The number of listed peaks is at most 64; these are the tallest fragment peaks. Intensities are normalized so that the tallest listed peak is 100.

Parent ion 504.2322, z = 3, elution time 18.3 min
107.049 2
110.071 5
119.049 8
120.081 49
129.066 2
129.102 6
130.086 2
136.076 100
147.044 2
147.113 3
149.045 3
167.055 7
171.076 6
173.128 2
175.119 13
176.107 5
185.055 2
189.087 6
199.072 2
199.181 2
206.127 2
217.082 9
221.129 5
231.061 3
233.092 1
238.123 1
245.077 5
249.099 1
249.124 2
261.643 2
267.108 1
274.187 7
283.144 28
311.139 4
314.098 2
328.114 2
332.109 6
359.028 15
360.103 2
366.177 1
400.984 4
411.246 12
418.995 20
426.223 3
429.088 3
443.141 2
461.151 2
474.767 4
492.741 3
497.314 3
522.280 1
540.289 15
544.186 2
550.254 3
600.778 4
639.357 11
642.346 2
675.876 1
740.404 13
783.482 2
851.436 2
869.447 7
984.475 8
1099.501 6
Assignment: YFTDDETVEHVR - 0.99
Mods: none
Theoretical neutral mass: 1509.6736 Da
Error: +0.8 ppm
Share of listed intensity explained: 75%
Bonds covered: 10 of 11
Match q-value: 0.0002
Protein match: DJ-1 family protein (inhA, C7G7B3)
Taxon: Roseburia intestinalis
Precursor neutral mass: 1509.675 Da
Peak annotations: imm(H) 110.071; imm(F) 120.081; imm(Y) 136.076; y1 175.119; internal-TD-CO 189.087; internal-TD-H2O 199.072; y3(2+) 206.127; internal-TD 217.082; internal-FT-CO 221.129; internal-DD 231.061; internal-DE 245.077; internal-EH-H2O 249.099; internal-FT 249.124; y4-H2O(2+) 261.643; internal-EH 267.108; y2 274.187; a2 283.144; b2 311.139; internal-TDD-H2O 314.098; internal-TDD 332.109; internal-DDE 360.103; internal-VEH 366.177; y3 411.246; y7-H2O(2+) 426.223; internal-TDDE 461.151; y8(2+) 492.741; y4-H2O 522.280; y4 540.289; y9(2+) 550.254; y10(2+) 600.778; y5 639.357; y6 740.404; y7-H2O 851.436; y7 869.447; y8 984.475; y9 1099.501

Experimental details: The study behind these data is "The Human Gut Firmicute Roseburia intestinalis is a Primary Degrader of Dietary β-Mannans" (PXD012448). Sample origin: Roseburia intestinalis L1-82. Proteins were digested with trypsin. The fragmentation method was HCD, and the measurements were made on Q Exactive.